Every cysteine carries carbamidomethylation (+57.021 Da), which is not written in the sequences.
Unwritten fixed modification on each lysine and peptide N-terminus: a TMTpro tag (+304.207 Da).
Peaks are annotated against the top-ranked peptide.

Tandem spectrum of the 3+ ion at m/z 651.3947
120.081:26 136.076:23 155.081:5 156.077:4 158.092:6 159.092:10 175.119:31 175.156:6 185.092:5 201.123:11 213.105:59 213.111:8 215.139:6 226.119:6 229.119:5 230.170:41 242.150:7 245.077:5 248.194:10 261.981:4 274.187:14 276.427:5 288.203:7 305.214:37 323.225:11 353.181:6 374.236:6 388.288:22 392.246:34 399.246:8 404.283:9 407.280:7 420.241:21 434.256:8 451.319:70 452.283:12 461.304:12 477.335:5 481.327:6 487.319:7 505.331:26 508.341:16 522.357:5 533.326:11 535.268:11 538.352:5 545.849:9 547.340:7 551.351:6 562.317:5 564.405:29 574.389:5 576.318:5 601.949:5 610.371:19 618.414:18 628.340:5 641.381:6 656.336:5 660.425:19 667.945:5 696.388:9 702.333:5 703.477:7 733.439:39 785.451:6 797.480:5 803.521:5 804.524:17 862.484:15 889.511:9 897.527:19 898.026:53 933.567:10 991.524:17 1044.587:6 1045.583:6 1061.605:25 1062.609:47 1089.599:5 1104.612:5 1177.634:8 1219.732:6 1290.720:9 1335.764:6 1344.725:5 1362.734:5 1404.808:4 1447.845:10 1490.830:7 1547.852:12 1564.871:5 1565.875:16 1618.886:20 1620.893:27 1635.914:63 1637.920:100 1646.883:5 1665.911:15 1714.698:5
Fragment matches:
* 305.214 = tag ion
* 392.246 = b1+
* 451.319 = y1+
* 477.335 = a2+
* 481.327 = y5++
* 487.319 = b2-H2O+
* 505.331 = b2+
* 545.849 = y6++
* 564.405 = y2+
* 610.371 = y7++
* 618.414 = b3+
* 703.477 = y3-NH3+
* 733.439 = b4+
* 862.484 = b5+
* 991.524 = b6+
* 1104.612 = b7+
* 1219.732 = y7+
* 1447.845 = y9+
Assignment: SILDEELQRLK, 0.99
Chemical formula: C74[13C]14H152N18[15N]4O26; Calculated monoisotopic mass: 1951.1599 Da; Matched intensity: 25%; Bond coverage: 9 of 10; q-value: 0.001; Taxon: Rattus norvegicus; Measured neutral mass: 1951.162 Da

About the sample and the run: The biological source of the sample is Rattus norvegicus. Conditions of this sample: material: whole brain. Digested with trypsin. Data were collected with HCD fragmentation on Orbitrap Fusion.